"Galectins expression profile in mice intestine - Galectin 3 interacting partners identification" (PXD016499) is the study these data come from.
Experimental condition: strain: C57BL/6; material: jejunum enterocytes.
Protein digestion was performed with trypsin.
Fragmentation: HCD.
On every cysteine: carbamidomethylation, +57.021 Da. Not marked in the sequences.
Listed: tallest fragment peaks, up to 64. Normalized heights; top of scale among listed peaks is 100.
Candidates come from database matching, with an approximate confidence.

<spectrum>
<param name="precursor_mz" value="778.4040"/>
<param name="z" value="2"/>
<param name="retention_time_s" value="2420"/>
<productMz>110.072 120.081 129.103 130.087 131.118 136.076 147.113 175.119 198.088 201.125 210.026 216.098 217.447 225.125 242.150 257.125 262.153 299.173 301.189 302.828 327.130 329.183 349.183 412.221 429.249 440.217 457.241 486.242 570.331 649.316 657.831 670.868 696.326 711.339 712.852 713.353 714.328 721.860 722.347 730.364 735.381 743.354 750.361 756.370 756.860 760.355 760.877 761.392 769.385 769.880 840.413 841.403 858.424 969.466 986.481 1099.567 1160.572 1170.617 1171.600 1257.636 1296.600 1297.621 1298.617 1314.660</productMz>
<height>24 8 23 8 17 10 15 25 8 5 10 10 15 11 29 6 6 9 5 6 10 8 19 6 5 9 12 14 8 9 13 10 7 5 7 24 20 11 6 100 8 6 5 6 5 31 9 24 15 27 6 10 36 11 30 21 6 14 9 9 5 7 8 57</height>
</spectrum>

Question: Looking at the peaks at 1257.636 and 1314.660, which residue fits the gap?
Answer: A gap of 57.024 fits glycine (G), residue mass 57.021.

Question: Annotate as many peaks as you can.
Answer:
110.07 H immonium
120.08 F immonium
175.12 y1
198.09 int GSA-H2O
216.10 int GSA
225.13 b2-NH3
242.15 b2
257.13 int QQ
262.15 y2
299.17 b3
329.18 int GSAL
349.18 y3
429.25 a5
440.22 b5-NH3
457.24 b5
486.24 y4
570.33 b6
649.32 y12-NH3++
657.83 y12++
712.85 y13-H2O++
713.35 y13-NH3++
721.86 y13++
730.36 y6
769.88 precursor-NH3++
840.41 y7-H2O
841.40 y7-NH3
858.42 y7
969.47 y8-NH3
986.48 y8
1099.57 y9
1170.62 y10
1257.64 y11
1297.62 y12-NH3
1298.62 y12-NH3 13C
1314.66 y12

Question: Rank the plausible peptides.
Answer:
  LQGSALQQPFHSSR, 0.99

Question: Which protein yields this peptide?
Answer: Coiled-coil domain-containing protein 22 (Ccdc22, Q9JIG7), residues 155 to 168.

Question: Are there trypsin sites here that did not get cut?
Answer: No, none.